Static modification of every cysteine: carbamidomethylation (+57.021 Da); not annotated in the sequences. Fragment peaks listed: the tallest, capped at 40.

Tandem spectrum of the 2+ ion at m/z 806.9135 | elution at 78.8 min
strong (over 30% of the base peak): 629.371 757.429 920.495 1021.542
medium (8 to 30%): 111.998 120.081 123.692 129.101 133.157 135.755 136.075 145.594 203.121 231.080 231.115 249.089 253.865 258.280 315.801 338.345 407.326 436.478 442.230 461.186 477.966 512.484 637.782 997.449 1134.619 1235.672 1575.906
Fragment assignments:
- y6, 629.371
- y7, 757.429
- y8, 920.495
- y9, 1021.542
- y10, 1134.619
- y11, 1235.672
- b2, 231.115
- b4-H2O, 461.186
- a2, 203.121
- internal M[Oxidation]T-H2O, 231.080
- internal M[Oxidation]T, 249.089
- imm. Y, 136.075
Best hit: MVM[Oxidation]TLTYQGVQAVR (prob. 0.98)
Modifications: oxidation on M3 | Molecular formula: C69H117N19O21S2 | Calculated monoisotopic mass: 1611.8113 Da | Mass error: +0.7 ppm | Intensity explained: 60% | Backbone bonds with an ion: 7 of 13 | Observed mass: 1611.812 Da

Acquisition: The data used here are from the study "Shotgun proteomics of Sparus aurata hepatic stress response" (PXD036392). The biological material was derived from Sparus aurata. Digestion of the proteins employed trypsin. The data come from Q Exactive.